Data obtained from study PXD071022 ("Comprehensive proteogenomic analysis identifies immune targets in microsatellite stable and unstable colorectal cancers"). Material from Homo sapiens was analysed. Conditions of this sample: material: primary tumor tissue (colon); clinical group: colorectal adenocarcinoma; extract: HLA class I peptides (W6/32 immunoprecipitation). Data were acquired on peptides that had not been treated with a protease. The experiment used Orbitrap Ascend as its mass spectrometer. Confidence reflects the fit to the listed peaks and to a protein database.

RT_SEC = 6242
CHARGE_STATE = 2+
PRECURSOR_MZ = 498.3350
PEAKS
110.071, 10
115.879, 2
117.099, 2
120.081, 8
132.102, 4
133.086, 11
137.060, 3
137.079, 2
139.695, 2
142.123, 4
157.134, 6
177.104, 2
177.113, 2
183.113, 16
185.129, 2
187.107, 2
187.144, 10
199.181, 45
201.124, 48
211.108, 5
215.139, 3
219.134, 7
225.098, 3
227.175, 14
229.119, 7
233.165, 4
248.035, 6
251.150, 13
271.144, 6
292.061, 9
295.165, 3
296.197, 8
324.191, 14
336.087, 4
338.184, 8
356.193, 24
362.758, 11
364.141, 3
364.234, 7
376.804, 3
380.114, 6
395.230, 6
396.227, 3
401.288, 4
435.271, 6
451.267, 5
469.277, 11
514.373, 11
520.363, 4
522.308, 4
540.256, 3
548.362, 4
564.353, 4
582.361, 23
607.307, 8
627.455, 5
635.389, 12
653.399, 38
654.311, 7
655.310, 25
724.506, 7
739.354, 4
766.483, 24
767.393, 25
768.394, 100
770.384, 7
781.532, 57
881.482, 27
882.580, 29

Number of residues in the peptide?
9 residues long.

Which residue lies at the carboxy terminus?
Residue: leucine or isoleucine (L/I).

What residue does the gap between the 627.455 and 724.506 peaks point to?
The residue mass of proline (P) is 97.053, which matches the gap of 97.051.

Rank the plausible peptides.
ITGPLIRIL - firm, 99%

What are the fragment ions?
y1+ (132.102), y3+ (401.288), y4+ (514.373), y5+ (627.455), y6+ (724.506), y6++ (362.758), y7+ (781.532), y8+ (882.580), b2+ (215.139), y2-H2O+ (227.175), a2+ (187.144)
Probable second peptide in the scan: EVIALLHSL, charge 2, m/z 497.80; its peaks: y2+ (219.134), b2+ (229.119), y3+ (356.193), y4+ (469.277), y5+ (582.361), y6+ (653.399), y7+ (766.483)